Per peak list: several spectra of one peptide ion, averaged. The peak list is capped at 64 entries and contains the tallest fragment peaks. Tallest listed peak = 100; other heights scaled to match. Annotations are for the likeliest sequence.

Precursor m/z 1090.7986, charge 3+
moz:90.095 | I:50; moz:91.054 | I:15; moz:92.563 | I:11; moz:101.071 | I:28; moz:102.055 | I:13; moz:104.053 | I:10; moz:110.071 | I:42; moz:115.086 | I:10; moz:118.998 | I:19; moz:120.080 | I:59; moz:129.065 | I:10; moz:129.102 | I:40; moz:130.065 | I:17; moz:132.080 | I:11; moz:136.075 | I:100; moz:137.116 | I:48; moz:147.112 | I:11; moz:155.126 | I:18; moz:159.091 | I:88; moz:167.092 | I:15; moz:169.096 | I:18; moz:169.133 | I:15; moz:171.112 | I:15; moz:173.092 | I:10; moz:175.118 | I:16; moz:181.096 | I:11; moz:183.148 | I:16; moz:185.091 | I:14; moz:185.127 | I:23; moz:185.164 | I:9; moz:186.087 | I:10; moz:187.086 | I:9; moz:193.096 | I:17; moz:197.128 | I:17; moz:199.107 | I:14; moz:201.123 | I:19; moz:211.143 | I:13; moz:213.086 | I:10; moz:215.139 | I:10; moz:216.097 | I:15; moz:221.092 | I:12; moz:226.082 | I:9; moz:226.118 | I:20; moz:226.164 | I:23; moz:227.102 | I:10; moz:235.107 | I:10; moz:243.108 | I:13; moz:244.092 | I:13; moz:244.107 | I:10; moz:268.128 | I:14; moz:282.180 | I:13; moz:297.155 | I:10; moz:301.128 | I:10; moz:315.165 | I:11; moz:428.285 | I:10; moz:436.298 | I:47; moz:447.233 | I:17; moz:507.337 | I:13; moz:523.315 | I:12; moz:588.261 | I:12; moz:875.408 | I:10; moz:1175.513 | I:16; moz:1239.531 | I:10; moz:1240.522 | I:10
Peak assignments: 101.071 (a2); 102.055 (imm. E); 104.053 (imm. M); 110.071 (imm. H); 120.080 (imm. F); 129.065 (b2); 129.102 (y1-H2O); 136.075 (imm. Y); 147.112 (y1); 159.091 (imm. W); 297.155 (internal LSN-H2O); 315.165 (internal LSN); 447.233 (y3); 1239.531 (y11); 1240.522 (y11 isotope)
Hits: {"AGWCADYN(+0.98)EPTSFLNTM(+15.99)LSNSSMNTAHYK": "20%", "AGWCADYNEPTSFLNTM(+15.99)LSN(+0.98)SSMNTAHYK": "15%", "AGWCADYNEPTSFLN(+0.98)TM(+15.99)LSNSSMNTAHYK": "10%", "AGWCADYNEPTSFLNTM(+15.99)LSNSSMN(+0.98)TAHYK": "10%"}
Same sequence; the site is what is uncertain.

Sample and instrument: Origin (species): Escherichia coli. Precursors were fragmented using HCD.